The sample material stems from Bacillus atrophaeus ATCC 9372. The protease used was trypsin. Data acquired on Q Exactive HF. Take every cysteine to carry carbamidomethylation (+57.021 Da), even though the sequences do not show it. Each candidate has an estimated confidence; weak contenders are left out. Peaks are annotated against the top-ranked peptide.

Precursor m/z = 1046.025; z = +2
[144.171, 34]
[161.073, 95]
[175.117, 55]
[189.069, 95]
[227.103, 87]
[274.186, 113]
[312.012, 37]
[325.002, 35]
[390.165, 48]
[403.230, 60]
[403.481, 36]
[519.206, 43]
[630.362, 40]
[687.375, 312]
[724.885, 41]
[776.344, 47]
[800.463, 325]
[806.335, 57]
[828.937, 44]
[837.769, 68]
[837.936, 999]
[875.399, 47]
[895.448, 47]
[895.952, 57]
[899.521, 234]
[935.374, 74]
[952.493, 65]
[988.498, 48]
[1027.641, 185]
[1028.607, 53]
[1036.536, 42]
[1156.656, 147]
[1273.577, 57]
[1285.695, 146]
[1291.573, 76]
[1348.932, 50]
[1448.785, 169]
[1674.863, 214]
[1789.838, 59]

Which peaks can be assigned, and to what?
175.12: y1+, 274.19: y2+, 403.23: y3+, 630.36: y5+, 687.38: y6+, 800.46: y7+, 899.52: y8+, 1027.64: y9+, 1156.66: y10+, 1285.70: y11+, 1448.79: y12+, 724.89: y12++, 1674.86: y14+, 837.94: y14++, 895.45: y15++, 189.07: b2+, 806.34: b7+, 935.37: b8+, 1291.57: b11+, 828.94: y14-H2O++, 1273.58: b11-H2O+, 161.07: a2+, 227.10: internal PE, 390.17: internal PEY, 519.21: internal PEYE, 776.34: internal PEYEEK, 895.95: y15++ 13C

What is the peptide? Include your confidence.
GMLDPEYEEKVIGQVEVR (99%)

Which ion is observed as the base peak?
The ion observed at m/z 837.936 is y14++. It represents the last 14 residues (PEYEEKVIGQVEVR), charge 2+.

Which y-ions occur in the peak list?
y1, y2, y3, y5, y6, y7, y8, y9, y10, y11, y12, y14 and y15.